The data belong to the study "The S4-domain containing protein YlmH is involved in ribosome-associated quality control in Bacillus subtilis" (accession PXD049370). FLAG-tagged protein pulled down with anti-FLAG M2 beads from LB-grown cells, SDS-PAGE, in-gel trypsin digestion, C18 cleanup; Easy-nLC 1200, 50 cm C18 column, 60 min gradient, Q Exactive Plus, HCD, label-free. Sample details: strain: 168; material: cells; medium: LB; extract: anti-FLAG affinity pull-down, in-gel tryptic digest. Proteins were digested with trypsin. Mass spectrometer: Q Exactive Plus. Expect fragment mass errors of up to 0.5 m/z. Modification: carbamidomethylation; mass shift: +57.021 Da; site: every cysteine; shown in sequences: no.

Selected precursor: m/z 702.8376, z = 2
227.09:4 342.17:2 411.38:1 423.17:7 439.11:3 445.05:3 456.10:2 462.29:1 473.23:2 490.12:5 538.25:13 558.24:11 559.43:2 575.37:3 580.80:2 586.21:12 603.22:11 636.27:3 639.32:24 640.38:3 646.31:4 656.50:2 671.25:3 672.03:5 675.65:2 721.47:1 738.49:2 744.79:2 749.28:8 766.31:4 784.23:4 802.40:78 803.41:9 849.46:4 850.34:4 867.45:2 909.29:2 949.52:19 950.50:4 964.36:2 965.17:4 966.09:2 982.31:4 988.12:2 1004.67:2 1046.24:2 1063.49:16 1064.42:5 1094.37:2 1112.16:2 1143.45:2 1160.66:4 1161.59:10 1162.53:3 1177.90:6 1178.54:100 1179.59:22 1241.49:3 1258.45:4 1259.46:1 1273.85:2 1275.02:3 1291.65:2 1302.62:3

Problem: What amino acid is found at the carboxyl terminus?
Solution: K = lysine.

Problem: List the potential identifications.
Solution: IIDNFYTDFEK 99%

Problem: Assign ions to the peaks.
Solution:
  423.17 y3 +FEK
  538.25 y4 +D
  639.32 y5 +T
  802.40 y6 +Y
  949.52 y7 +F
  1063.49 y8 +N
  1178.54 y9 +D
  1291.65 y10 +I
  646.31 y10^2+
  227.09 b2 +II
  342.17 b3 +D
  603.22 b5 +NF
  766.31 b6 +Y
  867.45 b7 +T
  1258.45 b10 +DFE
  1161.59 y9-17
  439.11 b4-17
  586.21 b5-17
  749.28 b6-17
  849.46 b7-18
  850.34 b7-17
  1241.49 b10-17
  575.37 a5
  640.38 y5 isotope
  803.41 y6 isotope
  950.50 y7 isotope
  1064.42 y8 isotope
  1162.53 y9-17 isotope
  1179.59 y9 isotope
  1259.46 b10 isotope

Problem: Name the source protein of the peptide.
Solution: DNA topoisomerase 1 (topA, P39814), residues 546 to 556.